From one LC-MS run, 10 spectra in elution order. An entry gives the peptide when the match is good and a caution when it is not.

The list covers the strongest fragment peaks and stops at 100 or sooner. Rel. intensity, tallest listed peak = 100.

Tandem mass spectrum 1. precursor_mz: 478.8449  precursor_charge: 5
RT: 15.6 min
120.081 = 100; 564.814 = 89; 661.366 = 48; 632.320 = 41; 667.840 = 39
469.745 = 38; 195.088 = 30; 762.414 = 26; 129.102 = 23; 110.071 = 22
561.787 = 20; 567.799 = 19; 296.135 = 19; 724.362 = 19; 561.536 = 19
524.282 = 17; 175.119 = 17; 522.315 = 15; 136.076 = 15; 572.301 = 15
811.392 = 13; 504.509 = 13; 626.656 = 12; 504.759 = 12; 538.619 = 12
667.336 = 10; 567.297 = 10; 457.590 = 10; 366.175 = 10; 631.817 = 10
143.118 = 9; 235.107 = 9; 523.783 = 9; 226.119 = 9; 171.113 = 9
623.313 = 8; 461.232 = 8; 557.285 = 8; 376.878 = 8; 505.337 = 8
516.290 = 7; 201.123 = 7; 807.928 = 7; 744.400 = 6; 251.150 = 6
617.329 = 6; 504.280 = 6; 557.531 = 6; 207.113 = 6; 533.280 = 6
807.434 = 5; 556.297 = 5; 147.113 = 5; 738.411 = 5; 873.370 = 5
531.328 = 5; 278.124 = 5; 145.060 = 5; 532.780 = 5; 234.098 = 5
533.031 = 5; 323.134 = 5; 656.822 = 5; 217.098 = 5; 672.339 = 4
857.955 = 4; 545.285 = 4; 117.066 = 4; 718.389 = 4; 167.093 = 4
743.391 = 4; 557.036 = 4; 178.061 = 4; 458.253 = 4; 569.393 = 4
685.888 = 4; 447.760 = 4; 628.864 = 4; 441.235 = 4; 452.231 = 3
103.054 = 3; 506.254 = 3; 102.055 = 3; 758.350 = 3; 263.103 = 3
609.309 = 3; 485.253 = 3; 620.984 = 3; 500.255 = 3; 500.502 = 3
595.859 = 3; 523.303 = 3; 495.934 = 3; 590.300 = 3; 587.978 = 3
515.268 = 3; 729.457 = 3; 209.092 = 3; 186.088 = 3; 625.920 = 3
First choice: FDLHYTGADNKPHRPVMVHR, 99%
Precursor mass error: +0.8 ppm
Explained intensity: 35%
Bonds covered: 13 of 19
Residues whose order the peaks leave open: F1-D2, G7-A8, P15-H19
Peak labels:
175.12,y1 +R
738.41,y6
447.76,y7++ +R
516.29,y8++ +H
564.81,y9++ +P
376.88,y9+++
628.86,y10++ +K
685.89,y11++ +N
457.59,y11+++
743.39,y12++ +D
495.93,y12+++
807.43,y14++ +GA
538.62,y14+++
857.96,y15++ +T
572.30,y15+++
626.66,y16+++ +Y
672.34,y17+++ +H
263.10,b2 +FD
556.30,y9-NH3++
235.11,a2
366.18,DLH internal
110.07,immonium H
120.08,immonium F
136.08,immonium Y
807.93,y14++ iso1

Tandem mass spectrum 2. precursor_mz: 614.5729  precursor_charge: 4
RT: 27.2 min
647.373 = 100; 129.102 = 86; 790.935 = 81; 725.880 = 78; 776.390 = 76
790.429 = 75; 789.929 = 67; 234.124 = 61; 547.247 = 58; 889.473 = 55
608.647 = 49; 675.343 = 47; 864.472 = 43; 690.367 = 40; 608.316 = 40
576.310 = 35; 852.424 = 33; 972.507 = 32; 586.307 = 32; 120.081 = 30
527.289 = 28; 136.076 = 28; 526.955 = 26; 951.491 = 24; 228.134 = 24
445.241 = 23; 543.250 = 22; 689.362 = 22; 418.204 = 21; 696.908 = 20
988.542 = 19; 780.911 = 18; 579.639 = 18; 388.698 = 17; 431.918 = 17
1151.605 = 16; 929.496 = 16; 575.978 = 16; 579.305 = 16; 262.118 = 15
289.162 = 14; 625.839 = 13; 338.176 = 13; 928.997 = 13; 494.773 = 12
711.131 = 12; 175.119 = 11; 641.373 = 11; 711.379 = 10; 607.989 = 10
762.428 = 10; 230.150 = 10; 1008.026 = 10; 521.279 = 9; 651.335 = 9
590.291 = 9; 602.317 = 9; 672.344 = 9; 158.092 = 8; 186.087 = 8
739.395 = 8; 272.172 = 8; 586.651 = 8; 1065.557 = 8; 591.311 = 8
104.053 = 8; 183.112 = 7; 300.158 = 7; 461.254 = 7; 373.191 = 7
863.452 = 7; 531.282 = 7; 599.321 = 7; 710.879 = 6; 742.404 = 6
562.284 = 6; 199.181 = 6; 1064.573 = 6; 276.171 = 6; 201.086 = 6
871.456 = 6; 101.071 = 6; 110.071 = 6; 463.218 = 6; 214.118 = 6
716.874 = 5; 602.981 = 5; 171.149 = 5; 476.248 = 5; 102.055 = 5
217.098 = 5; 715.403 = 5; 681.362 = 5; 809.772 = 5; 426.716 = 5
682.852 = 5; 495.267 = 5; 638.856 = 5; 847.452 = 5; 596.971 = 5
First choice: GAVVNASEFGMVPGVRKDQGPALR, 90%
Precursor mass error: -7.2 ppm
Explained intensity: 23%
Bonds covered: 11 of 23
Residues whose order the peaks leave open: G1-V3, V4-N5, P13-D18, Q19-L23
Peak labels:
175.12,y1 +R
641.37,y6
647.37,y12++
431.92,y12+++
696.91,y13++ +V
762.43,y14++ +M
790.94,y15++ +G
864.47,y16++ +F
929.00,y17++ +E
972.51,y18++ +S
1008.03,y19++ +A
228.13,b3 +GAV
158.09,y1-NH3
638.86,y12-NH3++
101.07,a2
102.06,immonium E
104.05,immonium M
120.08,immonium F
929.50,y17++ iso1
Apparently also in the isolation window: NFKAEVYVLTKEEGGR (3+, m/z 613.99): b2 262.12, y3 289.16, y4 418.20, b4 461.25, y5 547.25, b5 590.29, y6 675.34, b6 689.36, y7 776.39, b7 852.42, y8 889.47, b8 951.49, y9 988.54, b9 1064.57, y10 1151.61

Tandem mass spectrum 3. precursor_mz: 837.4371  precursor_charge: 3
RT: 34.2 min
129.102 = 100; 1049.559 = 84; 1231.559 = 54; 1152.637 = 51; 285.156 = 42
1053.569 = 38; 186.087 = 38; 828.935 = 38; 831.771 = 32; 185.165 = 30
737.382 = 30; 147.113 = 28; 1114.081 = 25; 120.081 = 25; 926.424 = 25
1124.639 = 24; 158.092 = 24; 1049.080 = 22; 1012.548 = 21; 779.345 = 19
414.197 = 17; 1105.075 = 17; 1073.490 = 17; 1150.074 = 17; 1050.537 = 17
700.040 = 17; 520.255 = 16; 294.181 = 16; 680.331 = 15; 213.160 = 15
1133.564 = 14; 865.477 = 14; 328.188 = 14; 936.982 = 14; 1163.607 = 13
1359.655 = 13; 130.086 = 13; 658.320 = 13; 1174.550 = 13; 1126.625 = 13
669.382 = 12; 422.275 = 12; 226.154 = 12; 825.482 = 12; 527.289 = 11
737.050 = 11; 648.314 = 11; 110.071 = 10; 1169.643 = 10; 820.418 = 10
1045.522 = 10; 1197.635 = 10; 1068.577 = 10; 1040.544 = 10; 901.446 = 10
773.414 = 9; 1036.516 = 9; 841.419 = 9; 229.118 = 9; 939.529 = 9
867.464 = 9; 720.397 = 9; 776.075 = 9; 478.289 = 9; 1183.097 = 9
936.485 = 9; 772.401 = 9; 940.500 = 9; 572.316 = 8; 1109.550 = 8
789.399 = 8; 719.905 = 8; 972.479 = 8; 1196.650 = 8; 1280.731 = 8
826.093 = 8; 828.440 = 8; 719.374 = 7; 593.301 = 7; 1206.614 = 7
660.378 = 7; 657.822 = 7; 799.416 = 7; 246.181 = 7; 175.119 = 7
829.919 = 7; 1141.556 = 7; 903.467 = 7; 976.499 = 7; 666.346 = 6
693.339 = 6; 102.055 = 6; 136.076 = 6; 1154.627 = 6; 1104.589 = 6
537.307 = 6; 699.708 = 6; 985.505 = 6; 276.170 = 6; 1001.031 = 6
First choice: NAVEPKFQAAEEALFKAEDKFK, 99%
Precursor mass error: +1.7 ppm
Explained intensity: 31%
Bonds covered: 17 of 21
Residues whose order the peaks leave open: P5-K6, F7-A9, A10-E11
Peak labels:
147.11,y1 +K
294.18,y2 +F
422.28,y3 +K
537.31,y4 +D
666.35,y5 +E
737.38,y6 +A
865.48,y7 +K
1012.55,y8 +F
936.49,y16++
799.42,y21+++
186.09,b2 +NA
285.16,b3 +V
414.20,b4 +E
985.51,b9
593.30,b11++ +AE
657.82,b12++ +E
693.34,b13++ +A
129.10,y1-H2O
130.09,y1-NH3
276.17,y2-H2O
719.37,y6-H2O
1040.54,y18-NH3++
158.09,a2
572.32,PKFQA internal
102.06,immonium E
120.08,immonium F
936.98,y16++ iso1

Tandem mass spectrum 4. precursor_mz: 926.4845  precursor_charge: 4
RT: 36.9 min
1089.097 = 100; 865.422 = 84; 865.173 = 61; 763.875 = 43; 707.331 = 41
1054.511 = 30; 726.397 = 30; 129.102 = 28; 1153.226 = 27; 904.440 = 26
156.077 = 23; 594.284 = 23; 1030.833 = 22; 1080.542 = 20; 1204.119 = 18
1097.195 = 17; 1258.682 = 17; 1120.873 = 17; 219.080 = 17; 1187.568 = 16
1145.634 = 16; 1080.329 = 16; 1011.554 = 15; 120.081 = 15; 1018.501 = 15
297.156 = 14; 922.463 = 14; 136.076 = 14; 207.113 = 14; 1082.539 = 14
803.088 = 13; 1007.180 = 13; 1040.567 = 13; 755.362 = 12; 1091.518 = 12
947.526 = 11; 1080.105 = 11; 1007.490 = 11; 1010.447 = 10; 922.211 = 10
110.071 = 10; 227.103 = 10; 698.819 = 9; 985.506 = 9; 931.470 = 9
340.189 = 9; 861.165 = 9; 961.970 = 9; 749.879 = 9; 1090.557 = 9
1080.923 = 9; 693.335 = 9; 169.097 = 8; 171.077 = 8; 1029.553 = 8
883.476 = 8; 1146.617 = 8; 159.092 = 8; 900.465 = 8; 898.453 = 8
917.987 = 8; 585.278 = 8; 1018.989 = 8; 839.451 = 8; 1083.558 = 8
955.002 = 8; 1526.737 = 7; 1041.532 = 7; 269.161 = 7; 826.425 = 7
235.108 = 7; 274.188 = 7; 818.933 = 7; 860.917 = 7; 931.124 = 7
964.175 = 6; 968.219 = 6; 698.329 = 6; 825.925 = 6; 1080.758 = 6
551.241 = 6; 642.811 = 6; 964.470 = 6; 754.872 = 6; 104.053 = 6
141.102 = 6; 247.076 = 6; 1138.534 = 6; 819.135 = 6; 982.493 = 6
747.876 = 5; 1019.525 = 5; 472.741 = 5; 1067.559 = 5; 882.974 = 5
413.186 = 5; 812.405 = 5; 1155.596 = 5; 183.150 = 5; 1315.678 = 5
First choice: KTTHYGHFTNPELPWEQLDETRLASLKQLLH, 90%
Precursor mass error: +3.6 ppm
Explained intensity: 35%
Bonds covered: 8 of 30
Residues whose order the peaks leave open: K1-N10, E16-L29
Peak labels:
156.08,y1 +H
269.16,y2 +L
947.53,y16++
1040.57,y17++ +W
1089.10,y18++ +P
726.40,y18+++
1145.63,y19++ +L
1258.68,y21++ +PE
839.45,y21+++
1187.57,b10
594.28,b10++
642.81,b11++ +P
707.33,b12++ +E
1526.74,b13 +L
763.88,b13++
812.41,b14++ +P
585.28,b10-H2O++
698.33,b12-H2O++
698.82,b12-NH3++
754.87,b13-H2O++
755.36,b13-NH3++
340.19,PEL internal
413.19,PWE internal
110.07,immonium H
120.08,immonium F
136.08,immonium Y
159.09,immonium W

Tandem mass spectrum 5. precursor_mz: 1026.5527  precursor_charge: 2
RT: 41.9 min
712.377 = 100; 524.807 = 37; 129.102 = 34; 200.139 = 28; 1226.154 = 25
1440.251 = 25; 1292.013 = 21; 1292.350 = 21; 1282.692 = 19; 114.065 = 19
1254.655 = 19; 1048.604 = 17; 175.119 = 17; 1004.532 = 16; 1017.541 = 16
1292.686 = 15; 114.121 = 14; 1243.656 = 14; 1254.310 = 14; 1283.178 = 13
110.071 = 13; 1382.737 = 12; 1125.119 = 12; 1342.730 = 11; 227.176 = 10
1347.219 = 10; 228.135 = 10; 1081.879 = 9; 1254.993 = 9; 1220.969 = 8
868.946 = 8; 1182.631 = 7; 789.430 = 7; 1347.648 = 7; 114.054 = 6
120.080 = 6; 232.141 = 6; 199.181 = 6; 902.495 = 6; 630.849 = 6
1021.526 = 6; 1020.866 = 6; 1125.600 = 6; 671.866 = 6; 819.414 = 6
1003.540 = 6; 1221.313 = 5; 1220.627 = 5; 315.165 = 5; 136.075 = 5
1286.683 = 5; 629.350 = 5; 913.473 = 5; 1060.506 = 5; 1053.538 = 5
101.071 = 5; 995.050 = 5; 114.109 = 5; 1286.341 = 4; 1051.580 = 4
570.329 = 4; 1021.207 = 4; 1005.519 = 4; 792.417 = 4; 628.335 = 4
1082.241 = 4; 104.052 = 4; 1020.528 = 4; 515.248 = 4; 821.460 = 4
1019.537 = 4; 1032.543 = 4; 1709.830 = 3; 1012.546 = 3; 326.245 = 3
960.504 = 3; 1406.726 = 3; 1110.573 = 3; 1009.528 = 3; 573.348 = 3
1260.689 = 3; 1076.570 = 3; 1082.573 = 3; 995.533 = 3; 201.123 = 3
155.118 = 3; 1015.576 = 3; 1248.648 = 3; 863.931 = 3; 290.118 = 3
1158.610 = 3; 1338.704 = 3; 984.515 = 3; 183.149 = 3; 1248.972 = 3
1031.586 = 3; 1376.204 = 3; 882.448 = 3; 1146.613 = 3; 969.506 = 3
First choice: LLVTSDYPDARVWTFLR, 90%
Precursor mass error: +3.3 ppm
Explained intensity: 31%
Bonds covered: 7 of 16
Residues whose order the peaks leave open: T4-D6, P8-D9, A10-R11, V12-L16
Peak labels:
175.12,y1 +R
821.46,y6
1048.60,y8 +AR
524.81,y8++
1260.69,y10 +PD
630.85,y10++
712.38,y11++ +Y
863.93,y14++ +TSD
913.47,y15++ +V
227.18,b2 +LL
326.25,b3 +V
629.35,b6 +TSD
792.42,b7 +Y
1031.59,y8-NH3
1146.61,y9-NH3
1243.66,y10-NH3
1406.73,y11-NH3
1709.83,y14-NH3
199.18,a2
1017.54,parent-H2O++
120.08,immonium F
136.08,immonium Y

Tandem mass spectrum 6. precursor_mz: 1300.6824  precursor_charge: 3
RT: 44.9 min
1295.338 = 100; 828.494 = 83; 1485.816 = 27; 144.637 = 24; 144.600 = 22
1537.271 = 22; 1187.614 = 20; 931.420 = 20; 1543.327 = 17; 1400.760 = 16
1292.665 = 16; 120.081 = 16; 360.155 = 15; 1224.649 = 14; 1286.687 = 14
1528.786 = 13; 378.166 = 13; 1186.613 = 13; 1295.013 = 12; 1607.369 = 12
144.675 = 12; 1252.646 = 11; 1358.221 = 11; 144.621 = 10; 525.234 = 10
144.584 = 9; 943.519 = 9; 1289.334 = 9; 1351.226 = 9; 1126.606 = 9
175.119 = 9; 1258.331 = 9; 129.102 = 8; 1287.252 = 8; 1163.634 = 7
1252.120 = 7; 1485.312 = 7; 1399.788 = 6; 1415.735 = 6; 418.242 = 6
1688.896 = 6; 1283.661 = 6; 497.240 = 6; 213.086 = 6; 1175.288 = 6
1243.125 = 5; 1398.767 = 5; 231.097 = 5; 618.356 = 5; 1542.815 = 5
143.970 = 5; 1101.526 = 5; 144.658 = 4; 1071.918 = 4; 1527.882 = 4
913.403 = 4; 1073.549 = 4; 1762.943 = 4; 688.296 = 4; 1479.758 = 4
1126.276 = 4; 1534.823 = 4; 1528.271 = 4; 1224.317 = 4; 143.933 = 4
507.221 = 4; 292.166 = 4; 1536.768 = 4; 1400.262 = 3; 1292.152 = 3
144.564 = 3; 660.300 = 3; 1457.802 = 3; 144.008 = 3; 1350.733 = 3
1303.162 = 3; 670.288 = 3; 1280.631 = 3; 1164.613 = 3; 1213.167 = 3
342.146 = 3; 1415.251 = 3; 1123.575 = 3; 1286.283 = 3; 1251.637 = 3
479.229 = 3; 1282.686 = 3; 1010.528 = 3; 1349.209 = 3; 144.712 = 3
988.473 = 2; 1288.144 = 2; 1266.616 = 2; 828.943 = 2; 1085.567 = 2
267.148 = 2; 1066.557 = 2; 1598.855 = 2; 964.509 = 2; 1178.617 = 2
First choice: ETFFYKDGIVEFVRQLGTNKEVINEDPISISGVR, 90%
Precursor mass error: +3.8 ppm
Explained intensity: 37%
Bonds covered: 16 of 33
Residues whose order the peaks leave open: E1-T2, G8-I9, E11-L16, G17-E21, V22-I23, N24-E25, P27-I28, S29-I30, S31-V33
Peak labels:
175.12,y1 +R
418.24,y4 +SGV
618.36,y6 +SI
828.49,y8 +PI
943.52,y9 +D
1186.61,y11 +NE
1398.77,y13 +VI
964.51,y18++
1350.73,y24++
1400.26,y25++ +V
1485.31,y27++ +GI
1542.82,y28++ +D
231.10,b2 +ET
378.17,b3 +F
525.23,b4 +F
688.30,b5 +Y
931.42,b7 +KD
1101.53,b9 +GI
1251.64,b21++
1536.77,b26++
213.09,b2-H2O
360.16,b3-H2O
507.22,b4-H2O
670.29,b5-H2O
913.40,b7-H2O
1178.62,b20-NH3++
1243.13,b21-NH3++
1292.15,b22-H2O++
1292.67,b22-NH3++
1349.21,b23-NH3++
1528.27,b26-NH3++
497.24,a4
660.30,a5
1295.01,parent-NH3+++
120.08,immonium F
1351.23,y24++ iso1

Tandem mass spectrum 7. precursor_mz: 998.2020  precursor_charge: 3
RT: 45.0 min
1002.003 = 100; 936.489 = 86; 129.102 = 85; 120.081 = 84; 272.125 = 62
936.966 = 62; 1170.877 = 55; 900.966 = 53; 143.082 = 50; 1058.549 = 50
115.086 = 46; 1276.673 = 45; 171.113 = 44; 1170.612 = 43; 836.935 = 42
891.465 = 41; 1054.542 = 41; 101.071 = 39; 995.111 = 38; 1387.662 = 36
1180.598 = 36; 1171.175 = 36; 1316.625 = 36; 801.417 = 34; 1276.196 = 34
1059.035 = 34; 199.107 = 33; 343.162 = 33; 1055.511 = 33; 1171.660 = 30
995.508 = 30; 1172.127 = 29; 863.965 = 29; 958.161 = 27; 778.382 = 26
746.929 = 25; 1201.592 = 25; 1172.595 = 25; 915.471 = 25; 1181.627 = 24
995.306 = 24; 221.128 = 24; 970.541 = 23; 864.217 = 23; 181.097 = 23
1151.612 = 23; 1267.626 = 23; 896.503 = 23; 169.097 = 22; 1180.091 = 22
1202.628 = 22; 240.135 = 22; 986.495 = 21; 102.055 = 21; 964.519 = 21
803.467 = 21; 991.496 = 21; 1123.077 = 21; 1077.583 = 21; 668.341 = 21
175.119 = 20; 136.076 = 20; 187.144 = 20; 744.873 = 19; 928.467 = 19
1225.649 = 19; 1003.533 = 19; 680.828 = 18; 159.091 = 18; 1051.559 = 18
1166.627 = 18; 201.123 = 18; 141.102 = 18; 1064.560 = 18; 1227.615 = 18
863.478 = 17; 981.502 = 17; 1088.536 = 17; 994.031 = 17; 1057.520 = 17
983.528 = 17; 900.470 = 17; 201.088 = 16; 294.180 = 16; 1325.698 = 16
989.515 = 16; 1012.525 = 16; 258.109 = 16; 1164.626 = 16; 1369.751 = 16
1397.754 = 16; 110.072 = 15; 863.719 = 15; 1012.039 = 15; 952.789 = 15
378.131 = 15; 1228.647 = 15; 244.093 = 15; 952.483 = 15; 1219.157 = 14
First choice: TPGSVTAIRPLKDGVIADFYITEEMLR, 90%
Precursor mass error: +3.4 ppm
Explained intensity: 27%
Bonds covered: 13 of 26
Residues whose order the peaks leave open: G3-S4, A7-V15, T22-L26
Peak labels:
175.12,y1 +R
778.38,y6
891.47,y7 +I
1054.54,y8 +Y
1201.59,y9 +F
1316.63,y10 +D
1387.66,y11 +A
1225.65,y21++
1276.20,y22++ +T
1325.70,y23++ +V
1397.75,y25++ +GS
964.52,y26+++ +P
199.11,b2 +TP
343.16,b4 +GS
746.93,b15++
803.47,b16++ +I
896.50,b18++ +AD
1051.56,b20++ +FY
1181.63,y20-NH3++
181.10,b2-H2O
171.11,a2
272.13,DGV internal
102.06,immonium E
120.08,immonium F
136.08,immonium Y

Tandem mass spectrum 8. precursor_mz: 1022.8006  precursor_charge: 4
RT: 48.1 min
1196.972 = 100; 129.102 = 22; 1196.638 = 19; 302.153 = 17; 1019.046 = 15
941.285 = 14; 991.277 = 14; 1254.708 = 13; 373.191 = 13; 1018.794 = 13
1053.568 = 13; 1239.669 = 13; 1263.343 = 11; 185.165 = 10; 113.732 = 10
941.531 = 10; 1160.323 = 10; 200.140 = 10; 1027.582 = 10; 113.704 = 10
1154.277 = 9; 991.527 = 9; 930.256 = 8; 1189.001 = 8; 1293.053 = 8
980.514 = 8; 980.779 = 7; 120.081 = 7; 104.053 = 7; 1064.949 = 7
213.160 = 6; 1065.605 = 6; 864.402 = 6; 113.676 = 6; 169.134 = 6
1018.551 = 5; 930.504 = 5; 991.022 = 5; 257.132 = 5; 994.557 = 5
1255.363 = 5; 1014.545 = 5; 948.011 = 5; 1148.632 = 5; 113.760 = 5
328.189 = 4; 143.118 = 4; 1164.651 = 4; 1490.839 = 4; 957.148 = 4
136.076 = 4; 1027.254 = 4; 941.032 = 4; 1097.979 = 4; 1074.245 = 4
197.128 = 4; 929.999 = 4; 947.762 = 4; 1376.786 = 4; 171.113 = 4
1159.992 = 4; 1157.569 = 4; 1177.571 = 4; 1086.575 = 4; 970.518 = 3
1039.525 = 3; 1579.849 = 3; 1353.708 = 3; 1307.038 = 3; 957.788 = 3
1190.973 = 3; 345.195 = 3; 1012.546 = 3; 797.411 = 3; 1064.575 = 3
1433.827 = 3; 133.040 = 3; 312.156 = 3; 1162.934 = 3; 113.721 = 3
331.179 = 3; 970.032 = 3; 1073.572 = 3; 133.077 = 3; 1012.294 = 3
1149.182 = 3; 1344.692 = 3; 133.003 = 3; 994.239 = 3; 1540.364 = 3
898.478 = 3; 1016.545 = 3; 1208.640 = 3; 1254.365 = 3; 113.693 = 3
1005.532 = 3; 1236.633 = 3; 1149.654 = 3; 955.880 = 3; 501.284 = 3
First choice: GLMAKPSGEIIERPITANFREGLSVLEYFISTHGARK, 60%
Peak labels:
1016.55,y9
1353.71,y24++
1196.64,y32+++
171.11,b2 +GL
302.15,b3 +M
373.19,b4 +A
501.28,b5 +K
970.52,b27+++
129.10,y1-H2O
1239.67,y22-H2O++
1344.69,y24-H2O++
1208.64,b12-H2O
143.12,a2
345.20,a4
1018.55,parent-NH3++++
104.05,immonium M
120.08,immonium F
136.08,immonium Y
1018.79,parent-NH3++++ iso1
1019.05,parent-NH3++++ iso2

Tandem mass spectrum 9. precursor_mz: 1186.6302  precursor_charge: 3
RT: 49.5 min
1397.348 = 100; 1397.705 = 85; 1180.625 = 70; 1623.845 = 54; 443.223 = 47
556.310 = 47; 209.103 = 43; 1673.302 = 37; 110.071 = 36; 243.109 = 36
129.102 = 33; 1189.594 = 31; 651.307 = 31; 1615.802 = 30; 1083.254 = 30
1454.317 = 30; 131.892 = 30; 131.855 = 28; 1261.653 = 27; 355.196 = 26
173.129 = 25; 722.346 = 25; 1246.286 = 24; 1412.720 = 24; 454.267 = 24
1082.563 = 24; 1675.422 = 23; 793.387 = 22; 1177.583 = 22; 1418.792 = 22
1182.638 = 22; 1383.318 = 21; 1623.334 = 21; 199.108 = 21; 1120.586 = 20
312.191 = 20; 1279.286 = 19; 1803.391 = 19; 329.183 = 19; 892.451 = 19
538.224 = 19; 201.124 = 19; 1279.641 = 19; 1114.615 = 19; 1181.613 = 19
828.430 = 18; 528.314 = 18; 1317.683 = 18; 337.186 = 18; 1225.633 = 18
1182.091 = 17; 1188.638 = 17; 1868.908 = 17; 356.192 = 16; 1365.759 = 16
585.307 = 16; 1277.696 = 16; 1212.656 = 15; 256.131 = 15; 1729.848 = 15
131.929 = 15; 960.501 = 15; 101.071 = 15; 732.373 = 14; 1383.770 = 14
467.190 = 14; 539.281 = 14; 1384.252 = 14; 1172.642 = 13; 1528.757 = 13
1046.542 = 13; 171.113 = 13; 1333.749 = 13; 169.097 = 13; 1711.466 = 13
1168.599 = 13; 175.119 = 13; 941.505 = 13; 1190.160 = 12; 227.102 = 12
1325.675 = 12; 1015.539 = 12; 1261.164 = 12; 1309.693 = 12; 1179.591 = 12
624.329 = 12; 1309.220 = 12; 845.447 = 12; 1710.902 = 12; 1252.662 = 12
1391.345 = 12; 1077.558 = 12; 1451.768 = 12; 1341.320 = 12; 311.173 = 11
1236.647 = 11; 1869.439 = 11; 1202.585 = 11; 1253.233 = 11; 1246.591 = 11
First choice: HAEEALAAVLESIKEGVQESGKVQIIGFGTFATK, 90%
Precursor mass error: -2.5 ppm
Explained intensity: 27%
Bonds covered: 15 of 33
Residues whose order the peaks leave open: L10-E11, S12-S20, G21-V23, G27-F28, G29-K34
Peak labels:
624.33,y6
828.43,y8 +GF
941.51,y9 +I
1182.64,y11 +QI
1212.66,y23++
1333.75,y25++ +LE
1418.79,y27++ +AV
1454.32,y28++ +A
1675.42,y32++
1710.90,y33++ +A
209.10,b2 +HA
467.19,b4 +EE
538.22,b5 +A
651.31,b6 +L
722.35,b7 +A
793.39,b8 +A
892.45,b9 +V
1046.54,b20++
1188.64,b23++ +GKV
1252.66,b24++ +Q
1309.22,b25++ +I
1365.76,b26++ +I
129.10,y1-H2O
1180.63,parent-H2O+++
101.07,immonium Q
110.07,immonium H

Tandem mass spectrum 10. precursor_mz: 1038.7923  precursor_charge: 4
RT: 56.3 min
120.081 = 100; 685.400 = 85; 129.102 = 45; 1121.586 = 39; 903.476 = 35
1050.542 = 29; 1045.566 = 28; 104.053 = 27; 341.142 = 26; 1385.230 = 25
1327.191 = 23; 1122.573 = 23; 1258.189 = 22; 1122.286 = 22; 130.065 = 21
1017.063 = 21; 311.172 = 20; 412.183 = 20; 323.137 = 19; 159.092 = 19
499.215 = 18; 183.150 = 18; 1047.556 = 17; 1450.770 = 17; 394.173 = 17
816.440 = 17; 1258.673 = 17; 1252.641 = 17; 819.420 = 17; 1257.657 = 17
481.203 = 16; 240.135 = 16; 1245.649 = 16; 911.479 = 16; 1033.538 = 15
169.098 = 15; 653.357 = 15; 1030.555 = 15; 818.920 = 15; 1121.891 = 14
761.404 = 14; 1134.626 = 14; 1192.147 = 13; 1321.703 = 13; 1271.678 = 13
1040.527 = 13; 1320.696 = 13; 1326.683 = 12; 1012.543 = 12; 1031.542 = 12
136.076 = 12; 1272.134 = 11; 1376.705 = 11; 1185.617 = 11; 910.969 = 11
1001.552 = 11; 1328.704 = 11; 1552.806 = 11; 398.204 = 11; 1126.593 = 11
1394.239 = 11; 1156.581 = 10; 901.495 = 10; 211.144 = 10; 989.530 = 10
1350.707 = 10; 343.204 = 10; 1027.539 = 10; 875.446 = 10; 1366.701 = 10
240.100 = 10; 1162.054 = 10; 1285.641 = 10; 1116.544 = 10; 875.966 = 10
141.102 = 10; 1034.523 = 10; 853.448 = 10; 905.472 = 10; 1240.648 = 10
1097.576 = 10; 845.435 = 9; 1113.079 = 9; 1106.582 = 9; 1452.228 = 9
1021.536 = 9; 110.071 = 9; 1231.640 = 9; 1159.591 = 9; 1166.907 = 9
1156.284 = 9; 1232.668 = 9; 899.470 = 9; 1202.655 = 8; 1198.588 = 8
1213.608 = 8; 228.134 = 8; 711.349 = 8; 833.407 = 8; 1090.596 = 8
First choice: EIVSYNRLVLSGTPIENRLLDMWSLMAFSMPGVLGSR, 90%
Precursor mass error: +0.7 ppm
Explained intensity: 35%
Bonds covered: 14 of 36
Residues whose order the peaks leave open: E1-R7, L8-R18, P31-S36
Peak labels:
685.40,y7
343.20,y7++
816.44,y8 +M
903.48,y9 +S
1050.54,y10 +F
1121.59,y11 +A
1252.64,y12 +M
1097.58,y30+++
1021.54,b18++
1134.63,b20++ +LL
1192.15,b21++ +D
1257.66,b22++ +M
1350.71,b23++ +W
1394.24,b24++ +S
1450.77,b25++ +L
1156.58,b30+++
1326.68,b36+++
1012.54,b18-H2O++
1385.23,b24-H2O++
1034.52,parent-NH3++++
104.05,immonium M
120.08,immonium F
136.08,immonium Y
159.09,immonium W

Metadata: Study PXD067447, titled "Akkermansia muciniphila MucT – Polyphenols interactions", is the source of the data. Sample: Akkermansia muciniphila ATCC BAA-835. Sample conditions: strain: MucT (ATCC BAA-835); material: cells; medium: basal medium; treatment: vehicle control; time: 21 h. Peptides were generated by digestion with trypsin. How were the spectra acquired? On Orbitrap Exploris 480, using HCD.